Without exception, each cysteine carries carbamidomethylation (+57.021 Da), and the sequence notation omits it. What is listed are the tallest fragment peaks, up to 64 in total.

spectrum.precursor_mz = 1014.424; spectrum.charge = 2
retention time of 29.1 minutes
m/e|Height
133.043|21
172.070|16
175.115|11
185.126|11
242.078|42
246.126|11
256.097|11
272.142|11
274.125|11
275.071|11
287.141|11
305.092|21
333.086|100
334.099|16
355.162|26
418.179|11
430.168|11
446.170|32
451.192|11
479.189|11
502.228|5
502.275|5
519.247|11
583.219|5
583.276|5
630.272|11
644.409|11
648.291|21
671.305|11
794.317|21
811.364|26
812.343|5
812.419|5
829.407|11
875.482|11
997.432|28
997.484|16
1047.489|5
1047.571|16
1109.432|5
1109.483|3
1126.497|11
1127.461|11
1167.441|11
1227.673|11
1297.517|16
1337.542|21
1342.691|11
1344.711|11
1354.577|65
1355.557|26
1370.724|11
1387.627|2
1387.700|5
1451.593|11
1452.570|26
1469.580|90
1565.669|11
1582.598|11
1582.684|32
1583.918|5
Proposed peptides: {"GDCIIDGGNEWYENTER": "almost certain, 99%"}
Calculated mass: 2026.8327 Da
Cleavages seen: 9 of 16
Neutral mass: 2026.833 Da
Stretches of unproven order: G1-C3, G7-N9, N14-R17
Fragment ions:
m/z 133.043: immonium C(cam)
m/z 172.070: int. GN
m/z 287.141: y2-NH3
m/z 305.092: a3
m/z 333.086: b3
m/z 446.170: b4
m/z 479.189: int. EWY
m/z 502.228: y4-NH3
m/z 519.247: y4
m/z 630.272: y5-H2O
m/z 648.291: y5
m/z 794.317: y6-NH3
m/z 811.364: y6
m/z 997.432: y7
m/z 1109.432: y8-NH3
m/z 1126.497: y8
m/z 1337.542: y11-NH3
m/z 1354.577: y11
m/z 1451.593: y12-H2O
m/z 1452.570: y12-NH3
m/z 1469.580: y12
m/z 1565.669: y13-NH3
m/z 1582.684: y13

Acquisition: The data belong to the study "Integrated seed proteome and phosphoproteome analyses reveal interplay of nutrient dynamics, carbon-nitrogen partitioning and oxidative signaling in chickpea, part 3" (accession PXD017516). Sampled organism(s): Cicer arietinum. Cleaved with trypsin. Which instrument? TripleTOF 6600.